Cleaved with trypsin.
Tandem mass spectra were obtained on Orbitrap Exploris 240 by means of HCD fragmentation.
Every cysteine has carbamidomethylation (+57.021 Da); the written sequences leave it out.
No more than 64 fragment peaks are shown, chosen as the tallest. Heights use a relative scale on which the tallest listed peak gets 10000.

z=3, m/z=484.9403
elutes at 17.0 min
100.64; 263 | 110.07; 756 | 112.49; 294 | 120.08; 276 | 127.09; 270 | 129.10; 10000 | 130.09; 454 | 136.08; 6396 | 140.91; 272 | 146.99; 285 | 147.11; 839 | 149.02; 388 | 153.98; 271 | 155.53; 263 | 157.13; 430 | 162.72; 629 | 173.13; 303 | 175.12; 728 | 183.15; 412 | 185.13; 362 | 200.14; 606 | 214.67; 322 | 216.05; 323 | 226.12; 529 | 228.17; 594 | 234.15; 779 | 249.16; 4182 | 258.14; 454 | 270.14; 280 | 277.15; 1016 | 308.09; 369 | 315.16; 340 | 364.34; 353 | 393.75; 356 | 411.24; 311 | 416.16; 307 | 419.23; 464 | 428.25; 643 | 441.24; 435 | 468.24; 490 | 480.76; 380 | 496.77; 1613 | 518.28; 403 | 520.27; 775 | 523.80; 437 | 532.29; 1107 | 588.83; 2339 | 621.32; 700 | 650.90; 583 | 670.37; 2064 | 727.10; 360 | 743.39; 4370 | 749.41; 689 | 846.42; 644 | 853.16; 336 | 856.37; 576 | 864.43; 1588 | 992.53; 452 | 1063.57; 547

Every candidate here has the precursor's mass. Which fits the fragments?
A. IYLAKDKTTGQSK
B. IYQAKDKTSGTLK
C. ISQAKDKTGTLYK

IYLAKDKTTGQSK, choice A.

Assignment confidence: 99%
Fragment assignments: 147.11: y1 | 234.15: y2 | 419.23: y4 | 520.27: y5 | 621.32: y6 | 749.41: y7 | 864.43: y8 | 992.53: y9 | 496.77: y9²⁺ | 1063.57: y10 | 532.29: y10²⁺ | 588.83: y11²⁺ | 670.37: y12²⁺ | 277.15: b2 | 129.10: y1-H2O | 130.09: y1-NH3 | 846.42: y8-H2O | 249.16: a2 | 157.13: LA-CO internal | 185.13: LA internal | 200.14: AK internal | 315.16: AKD internal | 428.25: LAKD internal | 136.08: Imm-Y